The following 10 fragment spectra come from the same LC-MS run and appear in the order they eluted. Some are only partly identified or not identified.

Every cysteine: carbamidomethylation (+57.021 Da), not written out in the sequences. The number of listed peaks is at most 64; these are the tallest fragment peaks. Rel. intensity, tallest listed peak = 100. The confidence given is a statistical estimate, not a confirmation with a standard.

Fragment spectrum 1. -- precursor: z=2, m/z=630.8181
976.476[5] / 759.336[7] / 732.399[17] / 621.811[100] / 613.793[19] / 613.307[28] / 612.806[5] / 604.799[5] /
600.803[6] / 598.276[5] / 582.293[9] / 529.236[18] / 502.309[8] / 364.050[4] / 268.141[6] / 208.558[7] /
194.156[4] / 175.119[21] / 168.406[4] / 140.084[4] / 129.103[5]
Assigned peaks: y1 (175.119), b2-NH3 (268.141), y4 (502.309), b4 (529.236), p-H2O²⁺ (621.811), y6 (732.399), y8 (976.476)
Putative peptide: QREDTEKAQR
Estimated confidence: highly likely
Modified residues: none; From protein: Huntingtin-interacting protein 1 (HIP1, O00291); Residues: 443-452

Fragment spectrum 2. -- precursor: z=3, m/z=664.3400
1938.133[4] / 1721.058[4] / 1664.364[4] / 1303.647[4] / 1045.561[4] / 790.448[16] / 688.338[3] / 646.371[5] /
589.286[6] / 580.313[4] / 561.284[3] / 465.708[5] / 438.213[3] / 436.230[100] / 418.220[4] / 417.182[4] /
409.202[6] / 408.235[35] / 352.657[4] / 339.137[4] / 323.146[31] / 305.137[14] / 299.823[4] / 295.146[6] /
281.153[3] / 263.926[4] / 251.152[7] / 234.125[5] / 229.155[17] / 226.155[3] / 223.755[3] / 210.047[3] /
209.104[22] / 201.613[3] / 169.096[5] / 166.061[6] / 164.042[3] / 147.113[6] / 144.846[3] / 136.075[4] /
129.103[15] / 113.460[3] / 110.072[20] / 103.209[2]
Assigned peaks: immonium H (110.072), y1-H2O (129.103), immonium Y (136.075), y1 (147.113), b2 (251.152), b6²⁺ (295.146), b8²⁺ (409.202), y5 (580.313), b6 (589.286), y7 (790.448), y10 (1045.561), y12 (1303.647)
Putative peptide: IHGSGHVEEPASPLAAYQK
Estimated confidence: highly likely
Modified residues: none; From protein: Ankyrin-3 (ANK3, Q12955); Residues: 4287-4305

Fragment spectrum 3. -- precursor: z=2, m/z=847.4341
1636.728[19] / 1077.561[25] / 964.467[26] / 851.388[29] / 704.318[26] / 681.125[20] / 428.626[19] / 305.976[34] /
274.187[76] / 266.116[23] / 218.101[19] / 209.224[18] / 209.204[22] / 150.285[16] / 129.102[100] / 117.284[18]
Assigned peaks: y2 (274.187), y6 (704.318), y7 (851.388), y8 (964.467), y9 (1077.561)
Putative peptide: VKNQM[+15.9949]ILFGEEDVR
Estimated confidence: highly likely
Modified residues: oxidation on M5; From protein: Angiotensin-converting enzyme 2 (ACE2, Q9BYF1); Residues: 658-671

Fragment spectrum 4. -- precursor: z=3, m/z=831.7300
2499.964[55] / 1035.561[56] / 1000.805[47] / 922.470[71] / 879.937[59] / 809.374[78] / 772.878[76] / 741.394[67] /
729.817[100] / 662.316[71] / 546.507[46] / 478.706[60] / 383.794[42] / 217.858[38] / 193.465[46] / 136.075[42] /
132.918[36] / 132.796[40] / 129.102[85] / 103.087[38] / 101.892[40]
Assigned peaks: immonium Y (136.075), y5 (662.316), b11²⁺ (729.817), y6 (809.374), y7 (922.470), y8 (1035.561)
Putative peptide: KRYDQDLCYTDILFTEQER
Estimated confidence: about even

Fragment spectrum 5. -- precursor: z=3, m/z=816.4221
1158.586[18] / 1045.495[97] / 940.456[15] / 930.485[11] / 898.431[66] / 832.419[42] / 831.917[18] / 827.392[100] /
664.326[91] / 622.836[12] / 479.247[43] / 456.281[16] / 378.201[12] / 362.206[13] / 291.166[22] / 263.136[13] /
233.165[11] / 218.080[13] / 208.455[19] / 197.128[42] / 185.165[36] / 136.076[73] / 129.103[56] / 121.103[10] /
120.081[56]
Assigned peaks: immonium F (120.081), y1-H2O (129.103), immonium Y (136.076), a2 (185.165), y3 (291.166), int TIF (362.206), y4 (378.201), b4 (456.281), y5 (479.247), y7 (664.326), y8 (827.392), y9 (898.431), y10 (1045.495), y11 (1158.586)
Putative peptide: IVKDVLEGYNGTIFAYGQTSSGK
Estimated confidence: highly likely
Modified residues: none

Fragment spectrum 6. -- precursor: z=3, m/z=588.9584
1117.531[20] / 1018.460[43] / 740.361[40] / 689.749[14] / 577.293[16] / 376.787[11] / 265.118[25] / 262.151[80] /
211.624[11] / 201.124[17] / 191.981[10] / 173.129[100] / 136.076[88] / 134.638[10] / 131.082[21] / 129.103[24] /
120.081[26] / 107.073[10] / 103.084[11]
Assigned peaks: immonium F (120.081), immonium Y (136.076), a2 (173.129), b2 (201.124), y2 (262.151), y5 (577.293), y6 (740.361), y8 (1018.460), y9 (1117.531)
Putative peptide: SLGFDKVFMYLSDSR
Estimated confidence: highly likely
Modified residues: none; From protein: Uromodulin (UMOD, P07911); Residues: 351-365

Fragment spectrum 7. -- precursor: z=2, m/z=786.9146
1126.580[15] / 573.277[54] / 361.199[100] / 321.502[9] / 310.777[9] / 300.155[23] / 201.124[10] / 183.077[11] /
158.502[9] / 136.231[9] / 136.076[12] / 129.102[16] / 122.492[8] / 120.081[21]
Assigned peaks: immonium F (120.081), b3 (300.155), y2 (361.199), y4 (573.277), y9 (1126.580)
Putative peptide: ADIFVQNLVPDWR
Estimated confidence: highly likely
Modified residues: none; From protein: Solute carrier family 12 member 3 (SLC12A3, P55017); Residues: 322-334

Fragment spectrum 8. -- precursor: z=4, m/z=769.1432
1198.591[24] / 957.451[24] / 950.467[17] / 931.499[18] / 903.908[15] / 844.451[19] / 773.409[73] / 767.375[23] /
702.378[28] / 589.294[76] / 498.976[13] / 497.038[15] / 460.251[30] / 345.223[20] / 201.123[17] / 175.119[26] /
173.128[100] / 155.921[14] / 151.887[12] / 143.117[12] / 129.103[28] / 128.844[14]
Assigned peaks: a2 (173.128), y1 (175.119), b2 (201.123), y3 (345.223), y4 (460.251), y5 (589.294), y6 (702.378), y7 (773.409), y8 (844.451), b17²⁺ (950.467), b8 (957.451), b11 (1198.591)
Putative peptide: SLDVRQEELGAVVDKEMAATSAAIEDAVR
Estimated confidence: highly likely
Modified residues: none; From protein: Huntingtin-interacting protein 1-related protein (HIP1R, O75146); Residues: 771-799

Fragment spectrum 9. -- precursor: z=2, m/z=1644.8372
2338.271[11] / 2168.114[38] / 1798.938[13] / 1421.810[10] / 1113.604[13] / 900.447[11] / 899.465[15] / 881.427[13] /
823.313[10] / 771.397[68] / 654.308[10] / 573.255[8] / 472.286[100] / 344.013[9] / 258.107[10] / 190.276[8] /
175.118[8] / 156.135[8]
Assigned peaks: y1 (175.118), int QE (258.107), y4 (472.286), b5 (573.255), y7 (771.397), y8 (899.465), y10 (1113.604), y17 (1798.938)
Putative peptide: LDQESYEASVPISAPAGSFLLTIQPSDPISR
Estimated confidence: about even

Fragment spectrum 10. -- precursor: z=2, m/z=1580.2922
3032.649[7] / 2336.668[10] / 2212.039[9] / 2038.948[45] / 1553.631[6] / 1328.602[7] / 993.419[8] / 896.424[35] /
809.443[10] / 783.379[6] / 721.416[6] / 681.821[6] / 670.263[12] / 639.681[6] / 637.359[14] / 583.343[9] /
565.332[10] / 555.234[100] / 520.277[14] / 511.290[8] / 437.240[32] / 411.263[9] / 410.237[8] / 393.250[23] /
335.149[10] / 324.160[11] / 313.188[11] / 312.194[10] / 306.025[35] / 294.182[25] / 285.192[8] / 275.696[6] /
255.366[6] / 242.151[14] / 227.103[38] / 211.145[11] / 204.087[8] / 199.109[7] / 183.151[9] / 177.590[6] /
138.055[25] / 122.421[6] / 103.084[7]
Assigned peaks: b3 (242.151), a4 (285.192), int PLT-H2O (294.182), int PLT (312.194), b4 (313.188), y2 (335.149), b5 (410.237), int PLTV (411.263), int PEPL (437.240), y4 (555.234), int PLTVTA (583.343), int PEPLTV (637.359), y5 (670.263), y7 (896.424), y18 (2038.948)
Putative peptide: IAGAPEPLTVTAPSLTIAENMADLIDGYCR
Estimated confidence: highly likely
Modified residues: only the fixed ones; From protein: Focal adhesion kinase 1 (PTK2, Q05397); Residues: 320-349

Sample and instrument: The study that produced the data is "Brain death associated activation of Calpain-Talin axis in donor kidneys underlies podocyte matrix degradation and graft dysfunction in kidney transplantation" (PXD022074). Sample origin: Homo sapiens. Conditions of this sample: run type: fraction series; material: kidney cortex biopsy, pooled; fraction: gel slice 07. Protease used: trypsin. What were the spectra measured on? Q Exactive HF.